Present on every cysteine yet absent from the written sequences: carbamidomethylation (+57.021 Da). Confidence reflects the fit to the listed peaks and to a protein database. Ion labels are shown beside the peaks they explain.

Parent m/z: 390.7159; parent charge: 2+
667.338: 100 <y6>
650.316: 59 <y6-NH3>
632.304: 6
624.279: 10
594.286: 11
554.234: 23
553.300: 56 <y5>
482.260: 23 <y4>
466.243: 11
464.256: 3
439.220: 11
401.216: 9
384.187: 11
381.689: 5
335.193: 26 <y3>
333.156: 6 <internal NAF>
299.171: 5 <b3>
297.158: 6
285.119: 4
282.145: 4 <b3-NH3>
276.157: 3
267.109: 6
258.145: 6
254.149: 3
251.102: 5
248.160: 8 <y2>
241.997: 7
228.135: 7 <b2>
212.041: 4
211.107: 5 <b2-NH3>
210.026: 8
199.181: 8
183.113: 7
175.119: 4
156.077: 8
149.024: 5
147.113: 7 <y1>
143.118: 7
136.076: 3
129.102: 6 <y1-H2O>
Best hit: LNAFSTK
Confidence: near certain, 99%
Chemical formula: C35H57N9O11 | Theoretical neutral mass: 779.4178 Da | Error: -0.6 ppm | Share of listed intensity explained: 61% | Cleavages seen: 6 of 6 | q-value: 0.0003 | Source protein: Collagen alpha-1(XIV) chain (COL14A1, Q05707) | Location: 212-218 | Observed mass: 779.417 Da | Termini: one end was not made by the enzyme | Residues whose order the peaks leave open: none

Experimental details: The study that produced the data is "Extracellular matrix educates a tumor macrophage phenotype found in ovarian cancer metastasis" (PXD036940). The sample was sourced from Homo sapiens. Sample conditions: clinical group: ovarian cancer metastasis; extract: ECM enrichment, urea solubilization, trypsin digest. Enzyme: trypsin. The experiment used Q Exactive as its mass spectrometer.